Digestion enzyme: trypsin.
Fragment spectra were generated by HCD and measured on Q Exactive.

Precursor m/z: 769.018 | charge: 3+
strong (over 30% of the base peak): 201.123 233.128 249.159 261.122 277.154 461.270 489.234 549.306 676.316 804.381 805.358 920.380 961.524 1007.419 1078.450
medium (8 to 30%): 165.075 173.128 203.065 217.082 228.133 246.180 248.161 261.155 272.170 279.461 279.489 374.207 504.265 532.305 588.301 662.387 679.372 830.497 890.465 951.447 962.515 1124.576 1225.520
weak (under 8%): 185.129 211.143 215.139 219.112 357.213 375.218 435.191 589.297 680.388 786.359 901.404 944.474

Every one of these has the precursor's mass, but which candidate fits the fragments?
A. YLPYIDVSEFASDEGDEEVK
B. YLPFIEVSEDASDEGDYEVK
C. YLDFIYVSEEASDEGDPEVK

Answer: A
Ion types: b and y; matched: 11 for A, 4 for B and 3 for C.

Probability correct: 99%
Fragment annotation: 246.180 [y2] | 375.218 [y3] | 504.265 [y4] | 676.316 [y6] | 805.358 [y7] | 920.380 [y8] | 1007.419 [y9] | 1078.450 [y10] | 1225.520 [y11] | 277.154 [b2] | 374.207 [b3] | 357.213 [y3-H2O] | 249.159 [a2] | 203.065 [internal-SD] | 211.143 [internal-LP] | 217.082 [internal-SE] | 219.112 [internal-FA] | 233.128 [internal-PY-CO] | 261.122 [internal-PY] | 489.234 [internal-PYID] | 588.301 [internal-PYIDV]